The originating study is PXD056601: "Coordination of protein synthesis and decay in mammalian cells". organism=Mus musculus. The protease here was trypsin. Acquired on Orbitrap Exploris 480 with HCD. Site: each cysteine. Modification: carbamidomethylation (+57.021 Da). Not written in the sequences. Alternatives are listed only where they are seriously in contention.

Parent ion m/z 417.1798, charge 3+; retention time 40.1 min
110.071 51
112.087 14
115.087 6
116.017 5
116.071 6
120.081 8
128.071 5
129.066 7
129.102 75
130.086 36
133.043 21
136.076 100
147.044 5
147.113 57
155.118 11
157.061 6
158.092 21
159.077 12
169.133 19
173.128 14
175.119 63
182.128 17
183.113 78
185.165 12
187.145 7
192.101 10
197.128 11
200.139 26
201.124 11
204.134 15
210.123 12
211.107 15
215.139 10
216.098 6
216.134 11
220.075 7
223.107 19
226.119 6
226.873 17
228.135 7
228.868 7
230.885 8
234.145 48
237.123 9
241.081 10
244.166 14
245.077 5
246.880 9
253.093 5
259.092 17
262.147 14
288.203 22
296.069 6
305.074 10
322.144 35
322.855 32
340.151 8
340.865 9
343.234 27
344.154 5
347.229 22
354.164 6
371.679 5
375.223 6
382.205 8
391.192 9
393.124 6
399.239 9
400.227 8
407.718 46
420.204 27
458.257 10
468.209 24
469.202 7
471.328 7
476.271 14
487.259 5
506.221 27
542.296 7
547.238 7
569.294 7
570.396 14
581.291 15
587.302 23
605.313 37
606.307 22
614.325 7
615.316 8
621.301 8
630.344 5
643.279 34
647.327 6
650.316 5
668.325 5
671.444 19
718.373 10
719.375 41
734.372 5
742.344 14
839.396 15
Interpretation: CSYPVHDESR (99%)
Modified residues: only the fixed ones
Calculated mass: 1248.5193 Da
Mass error: -1.4 ppm
Share of listed intensity explained: 27%
Species: Mus musculus
Peaks accounted for: immonium H (110.071) | immonium R-NH3 (112.087) | a1 (133.043) | immonium Y (136.076) | y1-NH3 (158.092) | y1 (175.119) | a2 (220.075) | y2 (262.147) | y5 2+ (322.144) | y6 2+ (371.679) | y3 (391.192) | b3-H2O (393.124) | y7 2+ (420.204) | y4 (506.221) | y5 (643.279) | y6 (742.344) | y7 (839.396)